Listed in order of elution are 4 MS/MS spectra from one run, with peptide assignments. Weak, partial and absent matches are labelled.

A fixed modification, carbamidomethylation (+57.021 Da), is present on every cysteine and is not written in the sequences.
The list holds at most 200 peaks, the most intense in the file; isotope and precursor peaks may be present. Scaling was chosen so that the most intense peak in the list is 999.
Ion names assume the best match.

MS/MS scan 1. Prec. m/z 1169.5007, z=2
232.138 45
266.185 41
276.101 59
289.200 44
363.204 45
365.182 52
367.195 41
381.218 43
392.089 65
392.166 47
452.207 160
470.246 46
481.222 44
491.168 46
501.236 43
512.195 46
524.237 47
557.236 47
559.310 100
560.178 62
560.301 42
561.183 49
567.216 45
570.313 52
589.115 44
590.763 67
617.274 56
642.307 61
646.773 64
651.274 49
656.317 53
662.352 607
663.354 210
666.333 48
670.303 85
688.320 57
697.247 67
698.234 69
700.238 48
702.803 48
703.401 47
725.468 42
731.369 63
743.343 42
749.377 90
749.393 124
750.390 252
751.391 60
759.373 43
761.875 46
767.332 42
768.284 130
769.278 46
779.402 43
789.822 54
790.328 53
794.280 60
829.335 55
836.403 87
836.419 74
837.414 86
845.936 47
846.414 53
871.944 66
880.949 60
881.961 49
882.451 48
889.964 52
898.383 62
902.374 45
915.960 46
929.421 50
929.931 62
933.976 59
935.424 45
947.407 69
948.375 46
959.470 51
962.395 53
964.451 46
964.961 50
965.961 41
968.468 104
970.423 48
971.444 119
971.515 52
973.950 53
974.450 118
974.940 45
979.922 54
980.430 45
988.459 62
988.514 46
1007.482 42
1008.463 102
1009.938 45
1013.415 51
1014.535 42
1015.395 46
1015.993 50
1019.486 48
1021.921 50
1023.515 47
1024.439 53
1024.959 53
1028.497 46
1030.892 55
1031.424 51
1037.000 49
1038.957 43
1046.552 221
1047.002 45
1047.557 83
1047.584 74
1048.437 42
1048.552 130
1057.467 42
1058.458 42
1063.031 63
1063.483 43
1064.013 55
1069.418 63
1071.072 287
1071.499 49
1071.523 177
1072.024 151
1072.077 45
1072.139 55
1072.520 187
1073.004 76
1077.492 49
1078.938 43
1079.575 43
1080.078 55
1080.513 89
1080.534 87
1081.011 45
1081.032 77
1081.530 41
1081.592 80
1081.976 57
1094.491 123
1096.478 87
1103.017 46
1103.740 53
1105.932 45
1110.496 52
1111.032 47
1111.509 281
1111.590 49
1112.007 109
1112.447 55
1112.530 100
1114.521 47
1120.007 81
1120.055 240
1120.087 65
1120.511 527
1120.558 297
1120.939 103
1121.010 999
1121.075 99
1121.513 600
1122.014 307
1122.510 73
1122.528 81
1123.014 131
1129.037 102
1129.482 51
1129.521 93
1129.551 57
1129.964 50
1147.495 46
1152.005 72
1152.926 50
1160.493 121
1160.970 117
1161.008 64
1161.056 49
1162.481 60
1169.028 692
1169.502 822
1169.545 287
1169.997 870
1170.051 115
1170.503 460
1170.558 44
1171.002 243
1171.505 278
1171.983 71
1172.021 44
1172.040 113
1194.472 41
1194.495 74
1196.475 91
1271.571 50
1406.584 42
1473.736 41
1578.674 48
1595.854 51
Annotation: y3 (365.182); y4 (452.207); y6 (662.352); y7 (749.393); y8 (836.419); y10 (1046.552); y19^2 (973.950); b3 (392.089); b5 (560.178); b6 (697.247); b7 (768.284); y7-H2O (731.369); y20-H3PO4^2 (968.468); y20-H2O^2 (1008.463); y21-H3PO4^2 (1037.000); y21-NH3^2 (1077.492); b7-H3PO4 (670.303); b12-H3PO4 (1194.472); b14-H3PO4^2 (702.803); b16-H3PO4 (1578.674); b16-H3PO4^2 (789.822); b20-H2O^2 (1021.921); precursor-H3PO4^2 (1120.511); precursor-H2O^2 (1160.493); precursor-NH3^2 (1160.970); precursor^2 (1169.502); y6 13C (663.354); b16-H3PO4^2 13C (790.328); y19^2 13C (974.450); y10 13C (1047.557); precursor-H3PO4^2 13C (1121.010); precursor-H3PO4^2 13C2 (1121.513); precursor-H3PO4^2 13C3 (1122.014); precursor^2 13C (1169.997); precursor^2 13C2 (1170.503); precursor^2 13C3 (1171.002)
Match: S(ph)HSPAHASNVGS(ph)PLSSPLSSMK (0.35); or SHS(ph)PAHASNVGS(ph)PLSSPLSSMK (0.30); or SHS(ph)PAHAS(ph)NVGSPLSSPLSSMK (0.15); or S(ph)HSPAHAS(ph)NVGSPLSSPLSSMK (0.10)

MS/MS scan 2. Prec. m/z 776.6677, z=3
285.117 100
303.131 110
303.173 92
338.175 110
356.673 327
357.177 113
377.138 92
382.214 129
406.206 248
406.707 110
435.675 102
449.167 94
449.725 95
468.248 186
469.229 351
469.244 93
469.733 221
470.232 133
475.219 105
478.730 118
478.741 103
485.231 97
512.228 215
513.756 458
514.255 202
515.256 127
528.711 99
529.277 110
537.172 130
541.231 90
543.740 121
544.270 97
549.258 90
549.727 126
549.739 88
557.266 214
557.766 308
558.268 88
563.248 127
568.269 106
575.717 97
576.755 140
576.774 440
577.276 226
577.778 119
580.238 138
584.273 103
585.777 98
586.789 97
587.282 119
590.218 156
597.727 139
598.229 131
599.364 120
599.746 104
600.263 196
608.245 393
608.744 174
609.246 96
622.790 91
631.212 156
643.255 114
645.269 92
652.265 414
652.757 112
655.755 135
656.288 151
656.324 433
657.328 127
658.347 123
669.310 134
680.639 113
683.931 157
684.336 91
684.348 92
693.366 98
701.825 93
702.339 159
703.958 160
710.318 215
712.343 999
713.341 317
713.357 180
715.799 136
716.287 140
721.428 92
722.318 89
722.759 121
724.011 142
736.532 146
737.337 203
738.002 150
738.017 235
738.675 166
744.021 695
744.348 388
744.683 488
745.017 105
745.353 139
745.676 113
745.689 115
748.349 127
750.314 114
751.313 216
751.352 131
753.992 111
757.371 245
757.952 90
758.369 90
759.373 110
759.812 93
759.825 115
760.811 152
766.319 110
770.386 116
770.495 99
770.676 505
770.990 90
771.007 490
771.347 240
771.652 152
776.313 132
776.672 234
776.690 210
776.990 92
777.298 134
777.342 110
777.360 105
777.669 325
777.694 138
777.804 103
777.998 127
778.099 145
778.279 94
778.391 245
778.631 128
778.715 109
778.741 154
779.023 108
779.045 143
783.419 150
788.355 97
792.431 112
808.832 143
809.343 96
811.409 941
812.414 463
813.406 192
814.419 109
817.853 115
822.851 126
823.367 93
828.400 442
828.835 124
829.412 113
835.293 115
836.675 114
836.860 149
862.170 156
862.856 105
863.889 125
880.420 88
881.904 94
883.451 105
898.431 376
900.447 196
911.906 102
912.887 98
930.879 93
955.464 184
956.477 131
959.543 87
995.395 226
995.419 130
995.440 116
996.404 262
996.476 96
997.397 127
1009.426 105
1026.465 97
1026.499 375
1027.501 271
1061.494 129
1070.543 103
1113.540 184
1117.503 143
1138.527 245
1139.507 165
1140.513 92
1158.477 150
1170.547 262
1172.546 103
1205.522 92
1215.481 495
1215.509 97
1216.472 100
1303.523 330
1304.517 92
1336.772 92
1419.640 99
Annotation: y4 (468.248); y6 (656.324); y7 (757.371); y8 (828.400); y9 (995.419); y10 (1158.477); y11 (1215.481); y11^2 (608.245); y14^2 (715.799); y16^2 (808.832); b5 (512.228); b7 (712.343); b7^2 (356.673); b8 (811.409); b8^2 (406.206); b9 (898.431); b9^2 (449.725); b10 (955.464); b11 (1026.499); b11^2 (513.756); b12 (1113.540); b12^2 (557.266); b13 (1170.547); b13^2 (585.777); b17^2 (836.860); b19^2 (930.879); y11-H3PO4 (1117.503); y11-NH3^2 (599.746); y12-NH3^2 (643.255); y15-H3PO4 (1419.640); y15-H3PO4^2 (710.318); y15-H2O^2 (750.314); b9-H2O (880.420); b10-H2O^2 (469.229); b13-H2O^2 (576.774); b15-H3PO4^2 (701.825); b16-H3PO4^2 (737.337); b19-H3PO4^2 (881.904); a7 (684.348); a8 (783.419); precursor-H3PO4^3 (744.021); precursor-H2O^3 (770.676); precursor^3 (776.672); int SGAS (303.131); b7^2 13C (357.177); b8^2 13C (406.707); b10-H2O^2 13C (469.733); b10-H2O^2 13C2 (470.232); b11^2 13C (514.255); b13-H2O^2 13C (577.276); b13-H2O^2 13C2 (577.778); y11^2 13C (608.744); y11^2 13C2 (609.246); y6 13C (657.328); b7 13C (713.341); precursor-H3PO4^3 13C (744.348); precursor-H3PO4^3 13C2 (744.683); precursor-H3PO4^3 13C3 (745.017); y7 13C (758.369); precursor-H2O^3 13C (771.007); precursor-H2O^3 13C2 (771.347); b8 13C (812.414); b11 13C (1027.501)
Match: HGSMVSLVSGASGYS(ph)ATSTSSFK (0.90); or HGSMVSLVSGASGY(ph)SATSTSSFK (0.10)
Precursor mass error: -14.1 ppm; Bond coverage: 13 of 22

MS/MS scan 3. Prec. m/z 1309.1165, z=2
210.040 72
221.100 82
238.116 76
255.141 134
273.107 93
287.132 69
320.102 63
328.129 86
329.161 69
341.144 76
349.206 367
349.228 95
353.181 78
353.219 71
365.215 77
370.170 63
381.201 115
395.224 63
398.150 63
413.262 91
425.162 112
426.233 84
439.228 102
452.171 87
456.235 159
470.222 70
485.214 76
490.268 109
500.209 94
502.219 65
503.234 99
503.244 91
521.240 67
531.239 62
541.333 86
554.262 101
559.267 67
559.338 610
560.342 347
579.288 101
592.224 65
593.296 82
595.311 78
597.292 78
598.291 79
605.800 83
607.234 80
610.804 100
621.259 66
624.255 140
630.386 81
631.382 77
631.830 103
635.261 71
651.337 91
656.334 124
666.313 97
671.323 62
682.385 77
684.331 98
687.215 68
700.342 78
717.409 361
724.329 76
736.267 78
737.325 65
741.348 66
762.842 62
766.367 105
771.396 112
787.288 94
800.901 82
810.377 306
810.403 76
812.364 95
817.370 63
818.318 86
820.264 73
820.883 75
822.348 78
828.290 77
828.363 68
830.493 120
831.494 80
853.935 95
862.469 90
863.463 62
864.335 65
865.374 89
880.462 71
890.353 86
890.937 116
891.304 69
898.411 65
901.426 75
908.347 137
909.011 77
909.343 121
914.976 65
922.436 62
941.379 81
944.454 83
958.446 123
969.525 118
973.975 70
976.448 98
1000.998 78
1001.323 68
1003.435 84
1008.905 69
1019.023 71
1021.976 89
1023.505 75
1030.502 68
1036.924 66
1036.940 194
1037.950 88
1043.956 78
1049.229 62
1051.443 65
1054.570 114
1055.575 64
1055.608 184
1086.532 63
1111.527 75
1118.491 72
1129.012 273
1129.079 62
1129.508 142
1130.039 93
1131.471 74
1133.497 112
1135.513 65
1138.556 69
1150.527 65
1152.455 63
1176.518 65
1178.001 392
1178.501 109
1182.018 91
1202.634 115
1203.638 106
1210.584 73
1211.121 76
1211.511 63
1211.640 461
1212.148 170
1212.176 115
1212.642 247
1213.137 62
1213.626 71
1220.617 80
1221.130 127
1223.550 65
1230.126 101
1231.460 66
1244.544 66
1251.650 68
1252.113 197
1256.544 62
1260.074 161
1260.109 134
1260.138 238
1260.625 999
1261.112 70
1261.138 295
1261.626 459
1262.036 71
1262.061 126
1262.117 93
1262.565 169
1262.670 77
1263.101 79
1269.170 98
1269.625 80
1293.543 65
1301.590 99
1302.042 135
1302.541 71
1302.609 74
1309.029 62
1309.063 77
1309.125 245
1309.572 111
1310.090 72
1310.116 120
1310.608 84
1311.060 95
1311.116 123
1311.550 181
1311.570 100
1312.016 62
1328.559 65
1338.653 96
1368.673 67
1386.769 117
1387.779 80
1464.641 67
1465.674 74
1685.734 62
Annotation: y3 (349.206); y5 (559.338); y6 (630.386); y7 (717.409); y8 (830.493); y10 (1055.608); y13 (1386.769); b12 (1231.460); y5-H2O (541.333); y19-H3PO4^2 (969.525); b7-H3PO4 (597.292); b8-H3PO4 (684.331); b9-H3PO4 (741.348); b10-H3PO4 (908.347); b12-H3PO4 (1133.497); b12-H2O^2 (607.234); b15-H3PO4 (1464.641); b23-H2O^2 (1176.518); precursor-H3PO4^2 (1260.138); int SPQL (426.233); y5 13C (560.342); y8 13C (831.494); b10-H3PO4 13C (909.343); y13 13C (1387.779)
Match: T(ph)GQAGSLSGS(ph)PKPFSPQLSAPITTK (0.45); or TGQAGSLSGS(ph)PKPFS(ph)PQLSAPITTK (0.20); or TGQAGSLS(ph)GS(ph)PKPFSPQLSAPITTK (0.10); or TGQAGS(ph)LSGS(ph)PKPFSPQLSAPITTK (0.05); or something unlisted (0.20)

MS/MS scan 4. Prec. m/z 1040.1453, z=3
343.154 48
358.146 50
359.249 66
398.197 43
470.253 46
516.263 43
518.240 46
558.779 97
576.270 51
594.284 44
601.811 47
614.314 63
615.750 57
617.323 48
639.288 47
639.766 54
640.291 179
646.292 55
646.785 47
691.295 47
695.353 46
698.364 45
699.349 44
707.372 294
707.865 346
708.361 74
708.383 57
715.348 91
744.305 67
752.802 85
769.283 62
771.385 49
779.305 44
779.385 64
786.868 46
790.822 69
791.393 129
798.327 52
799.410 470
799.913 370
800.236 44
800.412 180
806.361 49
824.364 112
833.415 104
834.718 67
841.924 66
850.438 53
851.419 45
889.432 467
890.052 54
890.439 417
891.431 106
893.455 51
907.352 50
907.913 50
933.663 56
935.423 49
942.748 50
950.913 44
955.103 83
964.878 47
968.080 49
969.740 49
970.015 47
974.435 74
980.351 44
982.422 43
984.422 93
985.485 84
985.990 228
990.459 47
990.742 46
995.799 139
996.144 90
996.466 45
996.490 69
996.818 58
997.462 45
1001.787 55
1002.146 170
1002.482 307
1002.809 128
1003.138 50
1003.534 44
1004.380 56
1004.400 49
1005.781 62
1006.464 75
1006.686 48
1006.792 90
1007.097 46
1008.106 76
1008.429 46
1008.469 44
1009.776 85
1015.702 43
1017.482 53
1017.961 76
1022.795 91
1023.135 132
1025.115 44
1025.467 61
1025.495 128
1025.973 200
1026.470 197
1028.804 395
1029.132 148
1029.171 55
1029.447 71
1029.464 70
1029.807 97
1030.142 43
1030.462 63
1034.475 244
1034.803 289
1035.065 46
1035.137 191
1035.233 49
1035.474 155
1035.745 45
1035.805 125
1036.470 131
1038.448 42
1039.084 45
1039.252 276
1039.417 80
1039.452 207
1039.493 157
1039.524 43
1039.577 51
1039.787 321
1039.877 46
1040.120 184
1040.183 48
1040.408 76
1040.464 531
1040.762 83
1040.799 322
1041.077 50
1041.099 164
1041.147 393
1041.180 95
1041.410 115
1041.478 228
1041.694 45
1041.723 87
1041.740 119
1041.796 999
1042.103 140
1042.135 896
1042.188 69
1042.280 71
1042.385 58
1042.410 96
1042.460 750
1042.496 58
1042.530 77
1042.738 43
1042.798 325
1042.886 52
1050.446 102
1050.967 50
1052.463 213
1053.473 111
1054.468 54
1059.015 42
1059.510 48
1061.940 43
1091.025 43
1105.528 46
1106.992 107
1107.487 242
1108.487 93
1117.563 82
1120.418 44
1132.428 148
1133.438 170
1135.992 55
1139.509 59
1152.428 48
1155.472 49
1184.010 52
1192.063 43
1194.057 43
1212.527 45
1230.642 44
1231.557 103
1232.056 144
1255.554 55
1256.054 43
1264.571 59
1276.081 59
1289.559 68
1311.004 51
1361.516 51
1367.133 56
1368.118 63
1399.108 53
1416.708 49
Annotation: y5 (617.323); y8 (889.432); y10^2 (558.779); y13^2 (707.372); y15^2 (799.410); y17^2 (893.455); y19^2 (1025.467); y21^2 (1139.509); y23^2 (1231.557); y26^2 (1367.133); y28^3 (997.462); y9-NH3 (985.485); y13-H2O^2 (698.364); b6-NH3 (640.291); b8-NH3 (824.364); b10-NH3 (1052.463); b14-NH3^2 (752.802); b20-NH3^2 (1050.446); b21-NH3^2 (1106.992); precursor-NH3^3 (1034.475); y15^2 13C (799.913); y15^2 13C2 (800.412); y8 13C (890.439); precursor-NH3^3 13C (1034.803); precursor-NH3^3 13C2 (1035.137); precursor-NH3^3 13C3 (1035.474); b10-NH3 13C (1053.473); b10-NH3 13C2 (1054.468); b21-NH3^2 13C (1107.487); y23^2 13C (1232.056)
Match: QEKPSSPSPMPS(ph)STPSPSLNLGNTEEAIR (0.20); or QEKPSSPSPMPSS(ph)TPSPSLNLGNTEEAIR (0.20); or QEKPSSPSPMPSST(ph)PSPSLNLGNTEEAIR (0.20); or QEKPSSPS(ph)PMPSSTPSPSLNLGNTEEAIR (0.20); or something unlisted (0.20)

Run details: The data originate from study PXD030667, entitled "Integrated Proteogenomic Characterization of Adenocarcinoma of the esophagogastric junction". The sample was prepared from Homo sapiens. Tissue ground in liquid nitrogen, Triton X-100 lysis, TCA precipitation, trypsin digestion; IMAC phosphopeptide enrichment for phosphoproteome; nanoElute nanoLC on 25 cm C18 column, timsTOF Pro in PASEF mode. Digestion of the proteins employed trypsin.